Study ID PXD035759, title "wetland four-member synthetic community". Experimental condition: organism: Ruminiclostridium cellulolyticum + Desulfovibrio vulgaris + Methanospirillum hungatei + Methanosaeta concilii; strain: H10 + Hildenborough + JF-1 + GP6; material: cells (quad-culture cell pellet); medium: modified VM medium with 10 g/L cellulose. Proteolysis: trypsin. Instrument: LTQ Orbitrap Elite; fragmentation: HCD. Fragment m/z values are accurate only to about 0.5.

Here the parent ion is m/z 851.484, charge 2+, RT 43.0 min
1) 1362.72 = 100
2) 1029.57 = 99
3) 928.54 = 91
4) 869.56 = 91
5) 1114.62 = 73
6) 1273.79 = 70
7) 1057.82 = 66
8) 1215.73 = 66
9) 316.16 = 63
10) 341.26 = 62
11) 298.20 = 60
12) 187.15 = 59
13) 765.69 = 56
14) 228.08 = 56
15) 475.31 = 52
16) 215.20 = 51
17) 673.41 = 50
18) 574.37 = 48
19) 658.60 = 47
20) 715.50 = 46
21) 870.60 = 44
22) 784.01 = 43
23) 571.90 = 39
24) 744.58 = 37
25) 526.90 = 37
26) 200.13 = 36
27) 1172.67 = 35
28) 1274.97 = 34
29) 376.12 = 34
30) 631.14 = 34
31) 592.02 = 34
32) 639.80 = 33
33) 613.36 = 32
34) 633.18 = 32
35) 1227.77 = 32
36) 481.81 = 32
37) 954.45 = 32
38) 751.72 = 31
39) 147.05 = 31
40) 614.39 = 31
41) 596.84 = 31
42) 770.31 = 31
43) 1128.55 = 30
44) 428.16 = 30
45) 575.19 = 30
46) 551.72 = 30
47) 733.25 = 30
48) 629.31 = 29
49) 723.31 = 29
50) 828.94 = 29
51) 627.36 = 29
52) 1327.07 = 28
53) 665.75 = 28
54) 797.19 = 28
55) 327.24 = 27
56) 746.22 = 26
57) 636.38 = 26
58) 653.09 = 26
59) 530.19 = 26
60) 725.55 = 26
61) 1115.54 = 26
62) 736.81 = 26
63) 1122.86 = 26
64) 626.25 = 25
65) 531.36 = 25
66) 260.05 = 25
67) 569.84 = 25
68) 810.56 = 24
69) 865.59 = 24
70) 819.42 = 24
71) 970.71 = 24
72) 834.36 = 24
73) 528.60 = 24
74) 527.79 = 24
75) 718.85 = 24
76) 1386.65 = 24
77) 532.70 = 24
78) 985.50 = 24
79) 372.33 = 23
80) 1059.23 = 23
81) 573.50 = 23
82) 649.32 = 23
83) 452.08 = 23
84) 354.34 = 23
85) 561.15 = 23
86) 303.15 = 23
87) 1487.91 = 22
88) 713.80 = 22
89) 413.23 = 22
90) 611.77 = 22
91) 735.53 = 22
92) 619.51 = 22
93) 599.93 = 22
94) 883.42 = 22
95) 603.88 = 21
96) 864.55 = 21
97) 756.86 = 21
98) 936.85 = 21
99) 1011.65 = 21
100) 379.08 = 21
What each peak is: 147.05 = y(1), 187.15 = a(2), 215.20 = b(2), 298.20 = b(3)-18, 303.15 = y(3), 316.16 = b(3), 530.19 = b(5), 574.37 = y(6), 627.36 = b(6)-18, 673.41 = y(7), 744.58 = y(15)^2+, 869.56 = y(9), 870.60 = y(9) isotope, 970.71 = y(10), 1011.65 = b(10)-18, 1029.57 = b(10), 1057.82 = y(11), 1128.55 = b(11), 1172.67 = y(12), 1273.79 = y(13), 1274.97 = y(13) isotope, 1487.91 = y(15)
Peptide: TLTITDSTPVVTGLGVK (0.99)
Modified residues: none
Chemical formula: C75H132N18O26
Matched intensity: 29%
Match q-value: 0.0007
Protein match: Cellulosome anchoring protein cohesin region (Ccel_0728, B8I7V0)
Organism: Ruminiclostridium cellulolyticum
Neutral mass: 1700.953 Da